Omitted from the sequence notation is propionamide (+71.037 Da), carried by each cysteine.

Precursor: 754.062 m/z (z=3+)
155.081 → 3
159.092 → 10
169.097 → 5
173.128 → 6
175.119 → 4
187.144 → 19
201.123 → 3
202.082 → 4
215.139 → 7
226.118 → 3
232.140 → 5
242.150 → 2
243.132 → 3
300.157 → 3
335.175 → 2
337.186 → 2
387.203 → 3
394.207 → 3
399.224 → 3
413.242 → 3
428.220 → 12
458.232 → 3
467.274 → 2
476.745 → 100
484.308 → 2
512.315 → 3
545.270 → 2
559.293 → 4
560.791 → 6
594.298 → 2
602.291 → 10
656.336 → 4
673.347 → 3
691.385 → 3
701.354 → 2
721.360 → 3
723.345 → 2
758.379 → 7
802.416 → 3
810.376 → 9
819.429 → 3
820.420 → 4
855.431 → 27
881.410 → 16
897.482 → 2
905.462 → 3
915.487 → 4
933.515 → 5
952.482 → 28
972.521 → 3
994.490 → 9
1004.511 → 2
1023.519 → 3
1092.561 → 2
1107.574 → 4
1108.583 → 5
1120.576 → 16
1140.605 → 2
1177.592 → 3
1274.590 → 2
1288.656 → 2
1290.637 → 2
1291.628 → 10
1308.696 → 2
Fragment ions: y_1 = 175.12, y_2 = 232.14, y_4 = 458.23, y_5 = 545.27, y_6 = 602.29, y_7 = 701.35, y_8 = 758.38, y_9 = 855.43, y_9++ = 428.22, y_10 = 952.48, y_10++ = 476.75, y_11 = 1023.52, y_12 = 1120.58, y_12++ = 560.79, y_14 = 1288.66, y_15++ = 673.35, b_2 = 201.12, b_3 = 387.20, b_7 = 802.42, b_8 = 915.49, b_9 = 972.52, b_11 = 1140.61, b_13 = 1308.70, b_6-H2O = 656.34, b_8-H2O = 897.48, a_2 = 173.13, GP internal = 155.08, PA internal = 169.10, GPA internal = 226.12, LQ internal = 242.15, PAPA internal = 337.19, immonium W = 159.09
Leading candidate: SLWSSLQLGPAPAPPGVGSPEGR
Confidence in the match: 99%
Intensity explained: 66% | Bonds covered: 16 of 22 | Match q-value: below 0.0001 | Protein: ADP-dependent glucokinase (ADPGK, A2VE47) | Observed mass: 2259.164 Da | Residues the ladder does not order: S1-L2, S4-Q7, P10-A11, P20-E21
Further peaks fit a co-eluting peptide: VGLELIASENFASR (2+), giving b_4 = 399.22, y_5 = 594.30, y_6 = 723.35, y_7 = 810.38, y_8 = 881.41, y_9 = 994.49, y_10 = 1107.57

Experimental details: organism=Bos taurus. Enzymatic digestion was performed using trypsin. The mass spectrometer was Q Exactive HF.